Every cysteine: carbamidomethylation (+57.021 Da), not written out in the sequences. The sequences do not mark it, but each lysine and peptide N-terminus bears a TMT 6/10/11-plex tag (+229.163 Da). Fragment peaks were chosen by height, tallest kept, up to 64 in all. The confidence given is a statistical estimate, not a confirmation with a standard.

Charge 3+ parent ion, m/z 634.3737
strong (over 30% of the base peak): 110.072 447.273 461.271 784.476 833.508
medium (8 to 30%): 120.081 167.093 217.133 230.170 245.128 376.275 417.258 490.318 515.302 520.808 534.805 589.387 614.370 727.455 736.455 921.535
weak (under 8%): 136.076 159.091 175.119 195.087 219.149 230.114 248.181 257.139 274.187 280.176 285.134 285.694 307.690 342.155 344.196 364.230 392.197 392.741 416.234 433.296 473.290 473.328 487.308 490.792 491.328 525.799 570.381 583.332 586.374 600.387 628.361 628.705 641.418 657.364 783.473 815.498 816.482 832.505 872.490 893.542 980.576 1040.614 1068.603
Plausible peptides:
#1 DAVVIGHFPFVNK	99%
Error: +0.9 ppm
Bond coverage: 11 of 12
Order not fixed by the main ion series: D1-A2
Peak annotations: 110.07 [H immonium] | 833.51 [y5] | 784.48 [b6] | 461.27 [b7²⁺] | 490.32 [y2] | 614.37 [b4] | 589.39 [y3] | 376.28 [y1] | 727.46 [b5] | 417.26 [y5²⁺] | 167.09 [internal GH-CO] | 120.08 [F immonium] | 534.81 [b8²⁺] | 245.13 [internal FP] | 230.17 [cleaved tag] | 515.30 [b3] | 217.13 [internal FP-CO] | 736.46 [y4] | 921.54 [b7] | 490.79 [y6²⁺] | 980.58 [y6] | 195.09 [internal GH] | 285.13 [internal HF] | 893.54 [a7] | 257.14 [internal HF-CO] | 416.23 [b2] | 342.16 [internal GHF] | 344.20 [internal PFV] | 1068.60 [b8] | 816.48 [y5-NH3] | 487.31 [a3] | 525.80 [b8-H2O²⁺] | 583.33 [b9²⁺] | 586.37 [a4] | 473.29 [y2-NH3] | 392.20 [internal FPF] | 1040.61 [a8]

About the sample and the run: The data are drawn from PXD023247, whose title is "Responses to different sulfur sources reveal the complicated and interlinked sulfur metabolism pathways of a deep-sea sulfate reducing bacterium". Sample species: Oceanidesulfovibrio marinus. The proteins underwent trypsin digestion. Data were collected with HCD fragmentation on Q Exactive Plus.